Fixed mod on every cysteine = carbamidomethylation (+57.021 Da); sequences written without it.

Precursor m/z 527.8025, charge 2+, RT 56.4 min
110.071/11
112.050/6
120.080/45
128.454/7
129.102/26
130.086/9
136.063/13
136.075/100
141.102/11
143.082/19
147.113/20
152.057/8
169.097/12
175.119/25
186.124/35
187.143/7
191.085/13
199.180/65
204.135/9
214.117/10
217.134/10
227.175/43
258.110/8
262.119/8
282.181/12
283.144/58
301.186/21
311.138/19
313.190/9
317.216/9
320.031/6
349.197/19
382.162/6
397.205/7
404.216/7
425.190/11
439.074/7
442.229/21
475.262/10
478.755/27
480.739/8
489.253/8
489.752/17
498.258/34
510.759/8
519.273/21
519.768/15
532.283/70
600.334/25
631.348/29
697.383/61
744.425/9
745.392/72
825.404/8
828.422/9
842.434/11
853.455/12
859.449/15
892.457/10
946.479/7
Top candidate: LIMPPTTPGK
Confidence in the match: near certain, 99%
PTMs: none
Calculated mass: 1053.5893 Da
Bonds covered: 6 of 9
Protein: Membrane-bound lytic murein transglycosylase B (mltB, Q1LQF8)
Order not fixed by the main ion series: P5-T7
Peak identities: 129.102 = y(1)-H2O, 130.086 = y(1)-NH3, 147.113 = y(1), 186.124 = y(2)-H2O, 199.180 = a(2), 204.135 = y(2), 227.175 = b(2), 301.186 = y(3), 349.197 = y(7)^2, 397.205 = int(PPTT), 600.334 = y(6), 697.383 = y(7), 828.422 = y(8)

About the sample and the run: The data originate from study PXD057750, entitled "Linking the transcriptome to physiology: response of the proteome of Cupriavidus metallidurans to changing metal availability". Source organism: Cupriavidus metallidurans CH34. The sample: medium: Tris-buffered mineral salt medium with sodium gluconate. Proteins were subjected to digestion with trypsin. Data were collected with HCD fragmentation on Orbitrap Exploris 480.